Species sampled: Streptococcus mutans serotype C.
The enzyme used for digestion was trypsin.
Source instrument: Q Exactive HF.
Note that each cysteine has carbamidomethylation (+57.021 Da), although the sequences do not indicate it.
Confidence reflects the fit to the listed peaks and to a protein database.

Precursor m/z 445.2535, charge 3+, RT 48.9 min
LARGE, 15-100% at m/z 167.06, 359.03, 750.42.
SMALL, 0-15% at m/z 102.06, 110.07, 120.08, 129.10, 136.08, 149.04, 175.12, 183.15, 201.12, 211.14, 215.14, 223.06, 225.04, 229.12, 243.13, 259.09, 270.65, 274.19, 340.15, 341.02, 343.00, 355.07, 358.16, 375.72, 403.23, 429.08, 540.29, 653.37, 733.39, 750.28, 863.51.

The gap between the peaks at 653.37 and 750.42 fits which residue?
With a residue mass of 97.05, proline (P) matches the gap of 97.05.

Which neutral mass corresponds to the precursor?
It is 1332.739 Da, since (m/z − 1.00728) × 3 gives that value.

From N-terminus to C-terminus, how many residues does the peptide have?
Residues: 11.

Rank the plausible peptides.
IEEVLPIHEVR
Match confidence: 0.99

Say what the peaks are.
{"y6": 750.42, "y4": 540.29, "a2": 215.14, "y6²⁺": 375.72, "b2": 243.13, "y7": 863.51, "y1": 175.12, "y2": 274.19, "y4²⁺": 270.65, "int. EEV": 358.16, "y5": 653.37, "imm(E)": 102.06, "imm(H)": 110.07, "int. EEV-H2O": 340.15, "y6-NH3": 733.39, "y3": 403.23}

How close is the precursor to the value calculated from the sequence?
Theoretical m/z = 445.2540, thus error = -1.1 ppm.

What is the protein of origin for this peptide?
Trk system potassium uptake protein TrkA (IGS65_000920, A0AAX1K2S7), residues 164 to 174.

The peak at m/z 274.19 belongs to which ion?
The annotation at m/z 274.19 is y2, which stands for the last 2 residues (VR), charge 1+.

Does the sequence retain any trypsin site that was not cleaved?
None present.